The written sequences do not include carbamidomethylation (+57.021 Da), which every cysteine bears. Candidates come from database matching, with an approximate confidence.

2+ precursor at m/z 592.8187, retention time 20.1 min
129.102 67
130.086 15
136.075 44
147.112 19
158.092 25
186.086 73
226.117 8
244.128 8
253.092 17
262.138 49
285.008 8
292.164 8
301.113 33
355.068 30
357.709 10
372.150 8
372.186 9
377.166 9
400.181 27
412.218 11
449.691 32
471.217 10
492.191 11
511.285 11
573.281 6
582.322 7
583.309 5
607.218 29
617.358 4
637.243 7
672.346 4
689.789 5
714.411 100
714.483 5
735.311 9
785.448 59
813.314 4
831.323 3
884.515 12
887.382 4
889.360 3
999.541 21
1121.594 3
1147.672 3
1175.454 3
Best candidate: NADVAPGSAVVGK (confident)
Formula: C50H85N15O18; Calculated monoisotopic mass: 1183.6197 Da; Precursor error: +2.7 ppm; Intensity explained: 61%; From protein: Non-ribosomal peptide synthase (MSMEI_5978, I7GFG5)
Interpreted peaks: 714.411 y8+, 186.086 b2+, 129.102 y1-H2O+, 785.448 y9+, 301.113 b3+, 400.181 b4+, 158.092 a2+, 999.541 y11+, 147.112 y1+, 130.086 y1-NH3+, 884.515 y10+, 412.218 int(PGSAV), 511.285 int(PGSAVV), 471.217 b5+, 357.709 y8++, 372.186 a4+, 226.117 int(APG), 617.358 y7+

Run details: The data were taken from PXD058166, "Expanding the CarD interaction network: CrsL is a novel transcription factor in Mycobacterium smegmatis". This sample is of Mycolicibacterium smegmatis origin. Recorded for this sample: material: cells; genotype: ApeB-FLAG; treatment: anhydrotetracycline induction; dose: 10 ng/mL anhydrotetracycline; time: stationary phase (24 h); medium: Middlebrook 7H9 with 0.2% glycerol and 0.05% Tween 80; extract: anti-FLAG immunoprecipitation eluate. The protease used was trypsin. MS2 spectra: HCD, acquired on Orbitrap Fusion Lumos.